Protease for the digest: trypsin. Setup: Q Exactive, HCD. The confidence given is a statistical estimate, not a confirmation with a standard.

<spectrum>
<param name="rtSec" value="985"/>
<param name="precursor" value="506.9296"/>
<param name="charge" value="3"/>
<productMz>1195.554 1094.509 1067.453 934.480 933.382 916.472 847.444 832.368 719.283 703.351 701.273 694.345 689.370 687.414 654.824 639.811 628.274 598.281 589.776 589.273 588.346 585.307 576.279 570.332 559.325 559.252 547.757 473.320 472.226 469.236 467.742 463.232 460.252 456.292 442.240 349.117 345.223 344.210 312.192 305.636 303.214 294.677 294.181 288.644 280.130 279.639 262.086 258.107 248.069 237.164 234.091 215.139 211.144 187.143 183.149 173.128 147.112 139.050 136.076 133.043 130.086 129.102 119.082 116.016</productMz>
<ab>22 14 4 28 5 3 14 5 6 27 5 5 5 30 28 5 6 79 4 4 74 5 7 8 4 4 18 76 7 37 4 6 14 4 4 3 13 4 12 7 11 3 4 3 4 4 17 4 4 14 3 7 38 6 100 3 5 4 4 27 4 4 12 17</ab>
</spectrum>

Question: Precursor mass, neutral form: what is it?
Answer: The value is 1517.767 Da, the product of (m/z − 1.00728) and 3.

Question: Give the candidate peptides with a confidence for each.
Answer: IPITC[Carbamidomethyl]SC[Carbamidomethyl]VDGIRK
How sure: secure
Next best: -

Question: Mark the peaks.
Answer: 183.149 = a2; 598.281 = y10++; 473.320 = y4; 588.346 = y5; 211.144 = b2; 469.236 = y12+++; 687.414 = y6; 654.824 = y11++; 934.480 = y8; 703.351 = y12++; 133.043 = imm. C(cam); 1195.554 = y10; 547.757 = y9++; 262.086 = int. TC[Carbamidomethyl]; 847.444 = y7; 1094.509 = y9; 237.164 = y4++; 312.192 = int. PIT; 303.214 = y2; 570.332 = y5-H2O; 215.139 = int. IT; 472.226 = int. PITC[Carbamidomethyl]; 719.283 = int. PITC[Carbamidomethyl]SC[Carbamidomethyl]; 187.143 = int. IT-CO; 832.368 = b7; 147.112 = y1; 585.307 = b5; 694.345 = y12-H2O++; 559.252 = int. PITC[Carbamidomethyl]S; 129.102 = y1-H2O; 589.776 = y10-H2O++ M+1; 130.086 = y1-NH3; 467.742 = y8++; 589.273 = y10-H2O++; 442.240 = int. DGIR; 294.181 = int. PIT-H2O; 456.292 = y4-NH3; 248.069 = int. C[Carbamidomethyl]S; 344.210 = y6++; 916.472 = y8-H2O; 294.677 = y5++; 234.091 = int. TC[Carbamidomethyl]-CO; 349.117 = int. TC[Carbamidomethyl]S